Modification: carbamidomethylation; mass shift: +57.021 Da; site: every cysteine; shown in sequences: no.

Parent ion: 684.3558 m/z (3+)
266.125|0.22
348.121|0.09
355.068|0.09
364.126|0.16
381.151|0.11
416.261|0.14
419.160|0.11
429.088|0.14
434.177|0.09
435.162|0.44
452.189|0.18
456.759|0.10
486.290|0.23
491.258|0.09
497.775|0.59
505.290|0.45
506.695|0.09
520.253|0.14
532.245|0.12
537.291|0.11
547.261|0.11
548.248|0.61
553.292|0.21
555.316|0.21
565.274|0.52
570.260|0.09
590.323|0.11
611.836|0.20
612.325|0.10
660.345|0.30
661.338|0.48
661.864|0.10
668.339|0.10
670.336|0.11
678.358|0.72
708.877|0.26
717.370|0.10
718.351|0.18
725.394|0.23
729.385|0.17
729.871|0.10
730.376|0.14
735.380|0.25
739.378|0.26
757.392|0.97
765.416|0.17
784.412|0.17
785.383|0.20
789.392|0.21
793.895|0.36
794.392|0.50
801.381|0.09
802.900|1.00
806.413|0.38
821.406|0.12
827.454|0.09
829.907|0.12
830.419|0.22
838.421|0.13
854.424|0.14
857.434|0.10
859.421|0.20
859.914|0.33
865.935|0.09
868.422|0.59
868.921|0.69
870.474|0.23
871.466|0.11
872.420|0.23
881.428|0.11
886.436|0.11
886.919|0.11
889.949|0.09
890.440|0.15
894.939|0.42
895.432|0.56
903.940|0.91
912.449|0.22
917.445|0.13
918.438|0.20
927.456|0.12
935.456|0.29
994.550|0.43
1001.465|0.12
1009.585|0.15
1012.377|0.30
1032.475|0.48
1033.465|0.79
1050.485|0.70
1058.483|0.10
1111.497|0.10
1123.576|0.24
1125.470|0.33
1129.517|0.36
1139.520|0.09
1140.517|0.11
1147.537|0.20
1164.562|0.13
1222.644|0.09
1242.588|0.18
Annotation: 266.125 b2 | 348.121 internal-SEM | 364.126 b3-NH3 | 381.151 b3 | 419.160 internal-SEMA | 434.177 b4-H2O | 435.162 b4-NH3 | 452.189 b4 | 547.261 b5-H2O | 548.248 b5-NH3 | 555.316 internal-PKLSE | 565.274 b5 | 660.345 b6-H2O | 661.338 b6-NH3 | 678.358 b6 | 717.370 b7-H2O | 718.351 b7-NH3 | 729.871 b14-NH3 2+ | 730.376 b14-NH3 2+ isotope | 735.380 b7 | 789.392 b8-NH3 | 793.895 b15-H2O 2+ | 794.392 b15-NH3 2+ | 802.900 b15 2+ | 806.413 b8 | 859.421 b16-H2O 2+ | 859.914 b16-NH3 2+ | 868.422 b16 2+ | 868.921 b16 2+ isotope | 894.939 b17-H2O 2+ | 895.432 b17-NH3 2+ | 903.940 b17 2+ | 917.445 b9-H2O | 918.438 b9-NH3 | 935.456 b9 | 1032.475 b10-H2O | 1033.465 b10-NH3 | 1050.485 b10 | 1129.517 b11-H2O | 1147.537 b11
First choice: QHDALLGAEDPKLSEMALL
Estimated confidence: very strong, 99%
PTMs: none
Molecular formula: C89H147N23O30S
Calculated mass: 2050.0405 Da
Bonds covered: 13 of 18
From protein: Propionyl-CoA carboxylase, alpha subunit (pccA, Q1DDA2)
Protein positions: 445-463
Protein's organism: Myxococcus xanthus
Neutral mass: 2050.046 Da
Specificity: one end was not made by the enzyme
Stretches of unproven order: Q1-H2, K12-E15

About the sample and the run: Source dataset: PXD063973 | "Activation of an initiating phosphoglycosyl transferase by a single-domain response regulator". Taxonomy: Myxococcus xanthus DK 1622. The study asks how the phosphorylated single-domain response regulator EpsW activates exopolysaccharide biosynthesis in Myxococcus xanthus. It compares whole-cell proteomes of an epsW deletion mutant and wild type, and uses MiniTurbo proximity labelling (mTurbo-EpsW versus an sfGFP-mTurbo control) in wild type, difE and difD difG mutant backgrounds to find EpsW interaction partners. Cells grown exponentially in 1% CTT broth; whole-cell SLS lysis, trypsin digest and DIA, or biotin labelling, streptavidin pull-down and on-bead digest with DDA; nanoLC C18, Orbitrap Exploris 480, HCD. Recorded for this sample: strain: DK1622 background; material: cells. The protease here was trypsin. MS instrument: Orbitrap Exploris 480 | fragmentation: HCD.